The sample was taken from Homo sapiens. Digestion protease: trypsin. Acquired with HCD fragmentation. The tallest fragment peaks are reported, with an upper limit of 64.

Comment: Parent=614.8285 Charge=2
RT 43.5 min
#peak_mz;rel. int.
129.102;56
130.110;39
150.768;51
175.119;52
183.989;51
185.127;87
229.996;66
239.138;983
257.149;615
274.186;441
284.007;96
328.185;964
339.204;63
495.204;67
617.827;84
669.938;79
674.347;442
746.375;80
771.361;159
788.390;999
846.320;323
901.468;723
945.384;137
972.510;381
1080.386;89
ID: (+42.01)-TIALNGVEDVR
Probability: 99%
Modifications: acetylation on the N-terminus
Precursor error: -2.8 ppm
Explained intensity: 82%
Cleavages seen: 6 of 10
From protein: Mitochondrial import inner membrane translocase subunit TIM50 (TIMM50, Q3ZCQ8)
Taxon: Homo sapiens
Interpreted peaks: 788.390 is y(7), 239.138 is b(2)-18, 328.185 is b(3), 901.468 is y(8), 257.149 is b(2), 674.347 is y(6), 274.186 is y(2), 972.510 is y(9), 771.361 is y(7)-17, 185.127 is int IA, 175.119 is y(1)